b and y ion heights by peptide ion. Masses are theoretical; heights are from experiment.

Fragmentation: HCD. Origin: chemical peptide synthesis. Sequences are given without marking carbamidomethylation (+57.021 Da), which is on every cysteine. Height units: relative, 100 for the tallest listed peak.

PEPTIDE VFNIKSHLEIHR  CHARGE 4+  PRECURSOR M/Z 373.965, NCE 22
> {175.119, 3} <y1>
> {213.135, 1} <y3^2>
> {247.144, 1} <b2>
> {312.178, 3} <y2>
> {334.198, 4} <y5^2>
> {378.224, 2} <y9^3>
> {416.239, 22} <y10^3>
> {425.262, 5} <y3>
> {446.243, 5} <y7^2>
> {465.261, 100} <y11^3>
> {510.291, 12} <y8^2>
> {554.305, 8} <y4>
> {566.833, 12} <y9^2>
> {623.854, 6} <y10^2>
> {667.389, 4} <y5>

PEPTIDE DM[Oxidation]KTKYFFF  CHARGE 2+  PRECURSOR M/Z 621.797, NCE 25
> {166.086, 35} <y1>
> {263.070, 29} <b2>
> {313.155, 63} <y2>
> {391.165, 9} <b3>
> {460.223, 4} <y3>
> {465.723, 16} <b7^2>
> {490.766, 8} <y7^2>
> {492.212, 7} <b4>
> {539.257, 100} <b8^2>
> {564.283, 85} <y8^2>
> {620.307, 12} <b5>
> {623.286, 3} <y4>
> {751.381, 13} <y5>
> {783.371, 14} <b6>
> {852.429, 32} <y6>
> {930.439, 48} <b7>
> {980.524, 42} <y7>
> {1077.507, 19} <b8>

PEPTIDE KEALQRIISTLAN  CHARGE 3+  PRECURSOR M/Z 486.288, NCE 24
> {133.061, 38} <y1>
> {204.098, 6} <y2>
> {420.259, 2} <b7^2>
> {442.266, 4} <b4>
> {476.801, 11} <b8^2>
> {520.317, 5} <b9^2>
> {570.840, 66} <b10^2>
> {627.382, 100} <b11^2>
> {662.901, 95} <b12^2>

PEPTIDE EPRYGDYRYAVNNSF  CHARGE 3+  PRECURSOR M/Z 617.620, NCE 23
> {166.086, 92} <y1>
> {253.118, 39} <y2>
> {367.161, 4} <y3>
> {481.204, 6} <y4>
> {519.244, 6} <b8^2>
> {580.273, 2} <y5>
> {600.775, 4} <b9^2>
> {636.294, 15} <b10^2>
> {685.828, 57} <b11^2>
> {718.315, 24} <b6>
> {742.849, 78} <b12^2>
> {799.871, 100} <b13^2>
> {843.387, 98} <b14^2>

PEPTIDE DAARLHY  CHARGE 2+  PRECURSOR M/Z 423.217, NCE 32
> {182.081, 92} <y1>
> {187.071, 35} <b2>
> {319.140, 40} <y2>
> {330.185, 4} <y5^2>
> {332.680, 40} <b6^2>
> {365.703, 48} <y6^2>
> {414.210, 100} <b4>
> {432.224, 10} <y3>
> {527.294, 85} <b5>
> {588.325, 17} <y4>
> {659.362, 72} <y5>
> {664.353, 77} <b6>
> {730.399, 14} <y6>

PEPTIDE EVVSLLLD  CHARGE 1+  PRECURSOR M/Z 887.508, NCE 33
> {229.118, 100} <b2>
> {247.129, 25} <y2>
> {328.187, 57} <b3>
> {360.213, 8} <y3>
> {415.219, 62} <b4>
> {528.303, 72} <b5>
> {641.387, 49} <b6>